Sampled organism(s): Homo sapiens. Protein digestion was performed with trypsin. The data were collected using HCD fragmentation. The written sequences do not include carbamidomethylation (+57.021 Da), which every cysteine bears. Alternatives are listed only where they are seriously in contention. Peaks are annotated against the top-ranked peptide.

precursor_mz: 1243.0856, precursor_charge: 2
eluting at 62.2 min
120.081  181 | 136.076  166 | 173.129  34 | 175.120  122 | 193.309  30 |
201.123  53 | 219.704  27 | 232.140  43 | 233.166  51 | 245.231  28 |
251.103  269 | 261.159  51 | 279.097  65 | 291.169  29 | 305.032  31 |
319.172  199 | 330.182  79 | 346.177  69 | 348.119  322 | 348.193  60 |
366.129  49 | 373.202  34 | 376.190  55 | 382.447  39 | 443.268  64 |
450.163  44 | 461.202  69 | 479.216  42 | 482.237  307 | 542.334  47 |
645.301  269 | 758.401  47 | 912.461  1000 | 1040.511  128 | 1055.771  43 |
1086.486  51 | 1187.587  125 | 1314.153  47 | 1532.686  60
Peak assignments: 175.120 (y_1); 232.140 (y_2); 319.172 (y_3); 482.237 (y_4); 645.301 (y_5); 912.461 (y_8); 1040.511 (y_9); 1187.587 (y_10); 1532.686 (y_13); 279.097 (b_2); 366.129 (b_3); 479.216 (b_4); 348.119 (b_3-H2O); 461.202 (b_4-H2O); 251.103 (a_2); 173.129 (internal-SL-CO); 201.123 (internal-SL); 233.166 (internal-LF-CO); 261.159 (internal-LF); 330.182 (internal-SLF-H2O); 348.193 (internal-SLF); 120.081 (F immonium); 136.076 (Y immonium)
Candidate: DYSLFLVDTEDFQPGLYYSGR
P(correct): 0.99
Could also be: -
Modifications: none | Molecular formula: C115H161N25O37 | Calculated monoisotopic mass: 2484.1485 Da | Bond coverage: 12 of 20 | Protein: Alsin (ALS2, Q96Q42) | Organism: Homo sapiens | Measured neutral mass: 2484.157 Da | Order not shown by the fragments: D1-Y2, F5-D8, T9-D11, P14-L16